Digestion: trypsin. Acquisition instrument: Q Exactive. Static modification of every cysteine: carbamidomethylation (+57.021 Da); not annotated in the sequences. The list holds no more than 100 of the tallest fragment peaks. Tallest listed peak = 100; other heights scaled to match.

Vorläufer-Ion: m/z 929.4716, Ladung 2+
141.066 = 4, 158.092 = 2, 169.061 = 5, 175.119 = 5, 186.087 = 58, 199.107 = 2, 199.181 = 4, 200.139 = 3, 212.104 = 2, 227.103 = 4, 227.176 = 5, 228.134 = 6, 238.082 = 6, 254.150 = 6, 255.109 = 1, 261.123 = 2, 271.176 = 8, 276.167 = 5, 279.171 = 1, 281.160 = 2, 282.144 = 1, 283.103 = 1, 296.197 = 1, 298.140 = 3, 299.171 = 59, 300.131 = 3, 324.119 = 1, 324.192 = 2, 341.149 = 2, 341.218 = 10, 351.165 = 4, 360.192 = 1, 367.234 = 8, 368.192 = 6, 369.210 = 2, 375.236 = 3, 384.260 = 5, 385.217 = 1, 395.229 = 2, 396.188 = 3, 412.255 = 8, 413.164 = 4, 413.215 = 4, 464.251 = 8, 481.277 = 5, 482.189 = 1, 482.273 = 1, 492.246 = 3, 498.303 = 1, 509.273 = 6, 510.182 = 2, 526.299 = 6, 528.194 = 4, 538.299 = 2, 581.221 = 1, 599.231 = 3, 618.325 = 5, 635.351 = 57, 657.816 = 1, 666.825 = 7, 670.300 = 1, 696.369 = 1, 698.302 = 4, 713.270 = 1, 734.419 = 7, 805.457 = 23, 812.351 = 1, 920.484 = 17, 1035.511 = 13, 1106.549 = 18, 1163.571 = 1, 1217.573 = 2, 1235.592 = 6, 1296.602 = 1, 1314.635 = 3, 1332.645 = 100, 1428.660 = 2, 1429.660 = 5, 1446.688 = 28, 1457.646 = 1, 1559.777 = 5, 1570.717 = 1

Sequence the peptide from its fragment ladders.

The neutral mass is 1856.929 Da for the 2+ precursor at m/z 929.4716.

y series, reading in from the C-terminus, initial value water plus a proton (19.018):
y1 175.119: +156.101 = R
y2 276.167: +101.048 = T
y3 375.236: +99.069 = V
y4 538.299: +163.063 = Y
y5 635.351: +97.052 = P
y6 734.419: +99.068 = V
y7 805.457: +71.038 = A
y8 920.484: +115.027 = D
y9 1035.511: +115.027 = D
y10 1106.549: +71.038 = A
y11 1235.592: +129.043 = E
y12 1332.645: +97.053 = P
y13 1446.688: +114.043 = N
y14 1559.777: +113.089 = L/I
Last y ion to MH+: 298.16 = residues left unassigned

Start at 1.007 (a proton) and follow the b series from the N-terminus:
b2 186.087: +185.080 = possibly A + N, or G + Q
b3 299.171: +113.084 = L/I
b4 412.255: +113.084 = L/I
b5 526.299: +114.044 = N

Together the steps give [185.080]LLNPEADDAVPYVTR, with each open stretch written as its mass. Each L may be isoleucine.

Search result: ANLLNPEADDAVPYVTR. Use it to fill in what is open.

- AN: calculated 185.080, observed 185.080
Whole peptide: calculated 1856.927 Da, measured 1856.929.

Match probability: 0.99
What each peak is: 158.092 a2, 169.061 b2-NH3, 175.119 y1, 186.087 b2, 199.107 PE-CO internal, 199.181 LL-CO internal, 200.139 NL-CO internal, 212.104 NP internal, 227.103 PE internal, 227.176 LL internal, 228.134 NL internal, 261.123 PY internal, 271.176 a3, 276.167 y2, 281.160 b3-H2O, 282.144 b3-NH3, 298.140 PEA internal, 299.171 b3, 341.218 NLL internal, 360.192 VPY internal, 375.236 y3, 384.260 a4, 395.229 b4-NH3, 412.255 b4, 413.164 PEAD internal, 498.303 a5, 509.273 b5-NH3, 526.299 b5, 528.194 PEADD internal, 538.299 y4, 599.231 PEADDA internal, 618.325 y5-NH3, 635.351 y5, 657.816 y12-H2O++, 666.825 y12++, 734.419 y6, 805.457 y7, 920.484 y8, 1035.511 y9, 1106.549 y10, 1217.573 y11-H2O, 1235.592 y11, 1314.635 y12-H2O, 1332.645 y12, 1429.660 y13-NH3, 1446.688 y13, 1559.777 y14